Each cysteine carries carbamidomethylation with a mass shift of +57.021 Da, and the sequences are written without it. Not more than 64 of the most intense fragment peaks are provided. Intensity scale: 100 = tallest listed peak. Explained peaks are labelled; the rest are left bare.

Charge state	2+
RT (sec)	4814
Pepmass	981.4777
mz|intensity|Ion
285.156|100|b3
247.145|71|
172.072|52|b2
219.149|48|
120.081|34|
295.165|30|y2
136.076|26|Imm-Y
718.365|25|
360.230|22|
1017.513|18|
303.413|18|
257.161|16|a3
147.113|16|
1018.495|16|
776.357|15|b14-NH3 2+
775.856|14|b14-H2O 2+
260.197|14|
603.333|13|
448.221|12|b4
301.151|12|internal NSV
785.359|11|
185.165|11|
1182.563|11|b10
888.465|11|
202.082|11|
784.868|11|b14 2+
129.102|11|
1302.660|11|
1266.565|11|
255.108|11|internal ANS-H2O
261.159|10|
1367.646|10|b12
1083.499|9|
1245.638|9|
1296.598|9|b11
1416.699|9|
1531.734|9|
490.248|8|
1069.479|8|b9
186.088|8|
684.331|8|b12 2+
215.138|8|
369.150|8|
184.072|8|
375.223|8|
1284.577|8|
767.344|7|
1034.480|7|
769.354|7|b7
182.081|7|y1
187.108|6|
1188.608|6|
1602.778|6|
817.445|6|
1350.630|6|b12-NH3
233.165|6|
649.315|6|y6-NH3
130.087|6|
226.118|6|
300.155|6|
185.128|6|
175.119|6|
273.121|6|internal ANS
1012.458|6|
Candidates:
#1 NGIYSPHWNLNANSVIY - near certain
Modifications: none | Calculated monoisotopic mass: 1960.9432 Da | Bond coverage: 11 of 16 | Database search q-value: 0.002 | Observed mass: 1960.941 Da | Order taken from the database: N1-G2, S5-H7, W8-N9, N13-S14

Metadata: The protein sample was treated with trypsin for digestion. Dissociation method: HCD.